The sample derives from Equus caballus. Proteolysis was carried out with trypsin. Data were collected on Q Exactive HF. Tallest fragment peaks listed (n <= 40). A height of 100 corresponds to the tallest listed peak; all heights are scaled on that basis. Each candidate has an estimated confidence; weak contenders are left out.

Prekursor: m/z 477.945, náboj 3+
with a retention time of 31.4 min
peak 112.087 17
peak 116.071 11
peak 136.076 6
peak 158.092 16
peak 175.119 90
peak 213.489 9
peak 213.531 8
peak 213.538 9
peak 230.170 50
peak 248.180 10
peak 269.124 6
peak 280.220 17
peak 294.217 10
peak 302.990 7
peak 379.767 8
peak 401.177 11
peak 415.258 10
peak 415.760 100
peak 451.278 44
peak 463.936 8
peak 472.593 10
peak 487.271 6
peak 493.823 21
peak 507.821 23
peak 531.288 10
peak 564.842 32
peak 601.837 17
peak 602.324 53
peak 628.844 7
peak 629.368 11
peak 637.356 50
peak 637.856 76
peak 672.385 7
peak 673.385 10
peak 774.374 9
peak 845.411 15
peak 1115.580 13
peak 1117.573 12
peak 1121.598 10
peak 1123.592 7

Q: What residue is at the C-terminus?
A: Arginine [R].

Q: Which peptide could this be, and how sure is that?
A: [TMT6plex]-K[TMT6plex]AGDALNER (prob. 99%)

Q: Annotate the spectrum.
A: y1 at 175.119 | y4 at 531.288 | y5 at 602.324 | y7 at 774.374 | y8 at 845.411 | b1++ at 294.217 | b4++ at 415.760 | b5++ at 451.278 | b6++ at 507.821 | b7++ at 564.842 | b8++ at 629.368 | y1-NH3 at 158.092 | y3-NH3 at 401.177 | imm(R-NH3) at 112.087 | tag ion at 230.170

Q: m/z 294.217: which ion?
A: You are looking at b1++ at m/z 294.217, which corresponds to the first residue (K), charge 2+.

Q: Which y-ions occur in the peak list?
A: y1, y4, y5, y7 and y8.

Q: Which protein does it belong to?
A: Nebulin (NEB, F6U1P4), residues 1458 to 1466.

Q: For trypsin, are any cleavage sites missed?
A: Uncut after K1; total 1.